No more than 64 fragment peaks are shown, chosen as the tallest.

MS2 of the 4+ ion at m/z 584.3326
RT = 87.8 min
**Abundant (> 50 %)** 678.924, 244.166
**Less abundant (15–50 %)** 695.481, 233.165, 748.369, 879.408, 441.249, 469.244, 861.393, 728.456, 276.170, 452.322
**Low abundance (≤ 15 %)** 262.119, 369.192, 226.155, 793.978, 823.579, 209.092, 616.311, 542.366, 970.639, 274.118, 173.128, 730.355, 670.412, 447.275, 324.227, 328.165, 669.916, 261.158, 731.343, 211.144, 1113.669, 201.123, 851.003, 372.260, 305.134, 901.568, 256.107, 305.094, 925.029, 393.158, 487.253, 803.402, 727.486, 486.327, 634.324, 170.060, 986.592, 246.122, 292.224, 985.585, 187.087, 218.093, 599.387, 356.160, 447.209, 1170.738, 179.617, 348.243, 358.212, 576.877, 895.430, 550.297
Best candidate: EPFIFNMVWSLFKPLLKPK (99%)
PTMs: none; Elemental formula: C117H176N24O24S; Calculated monoisotopic mass: 2333.3010 Da; Precursor error: +0.1 ppm; Share of listed intensity explained: 83%; Backbone bonds with an ion: 11 of 18; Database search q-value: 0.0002; From protein: CRAL-TRIO domain-containing protein (PSYICH_LOCUS7455, A0A9P0GCG0)
Assigned peaks: int. SL-CO (173.128) | int. SL (201.123) | b2-H2O+ (209.092) | int. PL (211.144) | y2-H2O+ (226.155) | int. FI-CO (233.165) | y2+ (244.166) | int. WS-CO (246.122) | int. WS-H2O (256.107) | int. FI (261.158) | int. FN (262.119) | int. WS (274.118) | int. FK (276.170) | int. PLL (324.227) | y6++ (348.243) | b3-H2O+ (356.160) | int. PFI (358.212) | y3+ (372.260) | int. FNM (393.158) | int. KPLL (452.322) | b4-H2O+ (469.244) | b4+ (487.253) | y9++ (542.366) | y10-H2O++ (576.877) | b5-H2O+ (616.311) | b5+ (634.324) | y11-H2O++ (669.916) | y11-NH3++ (670.412) | y11++ (678.924) | y6+ (695.481) | y12++ (728.456) | b6-H2O+ (730.355) | b6-NH3+ (731.343) | b6+ (748.369) | y13++ (793.978) | y7+ (823.579) | y14++ (851.003) | b7-H2O+ (861.393) | b7+ (879.408) | y8+ (970.639)

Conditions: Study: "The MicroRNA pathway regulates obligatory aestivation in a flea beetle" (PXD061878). This sample is of Psylliodes chrysocephalus origin. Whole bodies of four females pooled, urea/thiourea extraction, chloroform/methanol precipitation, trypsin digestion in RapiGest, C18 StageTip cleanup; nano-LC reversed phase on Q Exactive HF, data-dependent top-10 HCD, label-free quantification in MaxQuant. Experimental condition: material: whole body, adult females (pool of 4). Proteins were subjected to digestion with trypsin. Acquired with HCD fragmentation.